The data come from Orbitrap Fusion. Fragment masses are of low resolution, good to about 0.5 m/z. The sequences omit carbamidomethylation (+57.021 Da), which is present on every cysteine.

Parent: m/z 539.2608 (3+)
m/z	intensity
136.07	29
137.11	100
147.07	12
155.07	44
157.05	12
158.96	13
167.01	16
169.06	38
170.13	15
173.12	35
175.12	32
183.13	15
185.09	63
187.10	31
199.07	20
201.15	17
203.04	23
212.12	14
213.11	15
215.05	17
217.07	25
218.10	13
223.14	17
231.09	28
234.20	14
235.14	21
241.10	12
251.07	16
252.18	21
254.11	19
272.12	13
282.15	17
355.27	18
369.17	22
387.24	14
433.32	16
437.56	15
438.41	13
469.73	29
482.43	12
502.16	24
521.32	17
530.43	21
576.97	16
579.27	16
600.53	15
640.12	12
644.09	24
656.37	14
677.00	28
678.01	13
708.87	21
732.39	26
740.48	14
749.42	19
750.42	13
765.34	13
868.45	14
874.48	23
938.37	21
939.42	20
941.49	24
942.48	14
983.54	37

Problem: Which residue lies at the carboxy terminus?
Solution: Lysine [K].

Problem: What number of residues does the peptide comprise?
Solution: 14 residues.

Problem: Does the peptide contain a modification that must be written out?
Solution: Yep: a heavy SILAC label on K8 and a heavy SILAC label on K14.

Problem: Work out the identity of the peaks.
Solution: 137.11: y_1-H2O+; 155.07: y_1+; 187.10: a_2+; 215.05: b_2+; 254.11: y_2+; 355.27: y_3+; 502.16: y_4+; 600.53: y_10++; 644.09: y_11++; 732.39: y_6+; 868.45: y_7+; 983.54: y_8+

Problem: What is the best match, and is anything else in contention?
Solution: {"VDDSSEDK(+8.01)TEFTVK(+8.01)": "high"}

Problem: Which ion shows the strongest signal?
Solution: The identity of the m/z 137.11 peak is y_1-H2O+: the last residue (K), charge 1+ after loss of water.

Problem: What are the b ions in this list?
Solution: b2.